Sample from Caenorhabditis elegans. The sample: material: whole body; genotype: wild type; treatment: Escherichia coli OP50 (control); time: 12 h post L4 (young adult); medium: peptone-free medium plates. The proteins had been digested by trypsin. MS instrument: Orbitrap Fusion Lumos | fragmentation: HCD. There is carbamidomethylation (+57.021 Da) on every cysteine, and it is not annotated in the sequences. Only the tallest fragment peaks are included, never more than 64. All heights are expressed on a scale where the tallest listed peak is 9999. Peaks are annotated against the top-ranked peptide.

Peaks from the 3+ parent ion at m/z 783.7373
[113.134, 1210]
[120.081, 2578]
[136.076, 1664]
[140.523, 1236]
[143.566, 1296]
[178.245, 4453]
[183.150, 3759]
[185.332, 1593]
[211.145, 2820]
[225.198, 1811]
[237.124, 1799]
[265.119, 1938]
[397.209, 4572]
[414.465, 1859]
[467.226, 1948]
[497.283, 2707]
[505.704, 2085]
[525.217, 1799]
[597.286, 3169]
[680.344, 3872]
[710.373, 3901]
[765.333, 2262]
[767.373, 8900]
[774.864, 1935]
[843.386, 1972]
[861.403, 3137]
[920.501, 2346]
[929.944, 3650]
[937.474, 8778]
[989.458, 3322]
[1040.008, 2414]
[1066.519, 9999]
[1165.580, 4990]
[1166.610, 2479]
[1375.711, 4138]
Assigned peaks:
467.226,y3
680.344,y5
767.373,y6
937.474,y8
1066.519,y9
1165.580,y10
1375.711,y12
265.119,b2
861.403,b8
843.386,b8-H2O
1166.610,b11-H2O
237.124,a2
183.150,PL-CO internal
211.145,PL internal
397.209,PLAD internal
597.286,PLADAE internal
136.076,imm(Y)
Top hit: YTPLADAEIPLVEGLSNVYER (prob. 0.90)
Monoisotopic mass: 2348.1900 Da
Share of listed intensity explained: 62%
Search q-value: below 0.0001
Residues the ladder does not order: Y1-T2, P3-E8, P10-L11, G14-L15, N17-V18, Y19-R21